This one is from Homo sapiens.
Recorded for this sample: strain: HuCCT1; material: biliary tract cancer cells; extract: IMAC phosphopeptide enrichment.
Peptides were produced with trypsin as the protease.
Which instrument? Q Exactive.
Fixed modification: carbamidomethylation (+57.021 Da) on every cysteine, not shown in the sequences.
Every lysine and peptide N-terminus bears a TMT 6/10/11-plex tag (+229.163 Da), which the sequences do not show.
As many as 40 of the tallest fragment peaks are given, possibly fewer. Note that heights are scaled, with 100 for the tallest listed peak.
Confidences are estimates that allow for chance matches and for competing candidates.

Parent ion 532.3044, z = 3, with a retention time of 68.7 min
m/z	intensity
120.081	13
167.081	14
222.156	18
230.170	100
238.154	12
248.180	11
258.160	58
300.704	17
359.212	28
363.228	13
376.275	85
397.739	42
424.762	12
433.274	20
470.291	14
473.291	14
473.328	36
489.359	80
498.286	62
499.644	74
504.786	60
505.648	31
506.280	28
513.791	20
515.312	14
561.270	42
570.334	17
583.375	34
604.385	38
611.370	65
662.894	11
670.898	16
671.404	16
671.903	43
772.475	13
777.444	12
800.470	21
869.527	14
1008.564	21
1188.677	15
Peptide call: ERLPS(+79.97)VDLK - confident
Modified residues: phosphorylation on S5
Chemical formula: C62[13C]8H122N15[15N]2O22P
Bonds covered: 6 of 8
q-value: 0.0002
Source protein: Sodium-dependent phosphate transporter 1 (SLC20A1, Q8WUM9)
Protein positions: 331-339
Organism: Homo sapiens
Observed mass: 1593.891 Da
Order taken from the database: L3-P4, S5-V6
Annotated peaks:
* 230.170 = tag ion
* 258.160 = b2^2+
* 359.212 = b1
* 363.228 = b4^2+
* 376.275 = y1
* 397.739 = b5-H3PO4^2+
* 489.359 = y2
* 498.286 = b2-NH3
* 499.644 = parent-H3PO4^3+
* 504.786 = b7-H3PO4^2+
* 515.312 = b2
* 604.385 = y3
* 611.370 = b3-NH3
* 772.475 = y5-H3PO4
* 869.527 = y6-H3PO4
* 1008.564 = b7-H3PO4